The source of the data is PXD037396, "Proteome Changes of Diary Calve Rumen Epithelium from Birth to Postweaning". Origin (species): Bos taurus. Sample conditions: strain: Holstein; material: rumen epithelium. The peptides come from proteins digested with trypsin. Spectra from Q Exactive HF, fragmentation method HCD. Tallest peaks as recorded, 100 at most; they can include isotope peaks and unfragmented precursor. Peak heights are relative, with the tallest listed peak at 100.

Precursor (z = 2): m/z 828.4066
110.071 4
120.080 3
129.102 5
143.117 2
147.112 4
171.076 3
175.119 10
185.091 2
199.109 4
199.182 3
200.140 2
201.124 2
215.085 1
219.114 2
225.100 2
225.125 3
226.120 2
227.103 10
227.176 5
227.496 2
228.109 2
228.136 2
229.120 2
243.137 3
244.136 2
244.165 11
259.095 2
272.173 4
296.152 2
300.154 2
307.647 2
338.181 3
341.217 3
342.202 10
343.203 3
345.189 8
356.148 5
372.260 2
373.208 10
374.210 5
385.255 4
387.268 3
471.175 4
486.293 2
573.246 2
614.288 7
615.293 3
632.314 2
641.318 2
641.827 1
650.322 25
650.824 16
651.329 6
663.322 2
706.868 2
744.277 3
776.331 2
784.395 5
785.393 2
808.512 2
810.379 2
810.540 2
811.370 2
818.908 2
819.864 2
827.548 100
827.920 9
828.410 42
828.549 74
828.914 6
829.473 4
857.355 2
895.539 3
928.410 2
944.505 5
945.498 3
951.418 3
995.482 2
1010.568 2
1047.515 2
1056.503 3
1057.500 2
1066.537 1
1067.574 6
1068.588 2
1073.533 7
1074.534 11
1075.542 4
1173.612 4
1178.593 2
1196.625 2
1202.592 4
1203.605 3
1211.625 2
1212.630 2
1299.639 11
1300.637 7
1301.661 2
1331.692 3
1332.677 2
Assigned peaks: parent^2 828.410, y1 175.119, y11 1067.574, parent^2 iso1 828.914, y2 272.173, y3 385.255, y9 895.539, b2 229.120, y12 1196.625, y10 1010.568, a2 201.124, b3 300.154, y8 808.512
Candidate sequences:
#1 LDAC[+57.0215]EGDSGGPLVIPR (very likely, 90%)
Modified residues: carbamidomethylation on C4
Chemical formula: C69H114N20O25S
Monoisotopic mass: 1654.7985 Da
Precursor error: +0.1 ppm
Bond coverage: 10 of 15
From protein: Transmembrane protease serine (LOC518437, E1BJM8)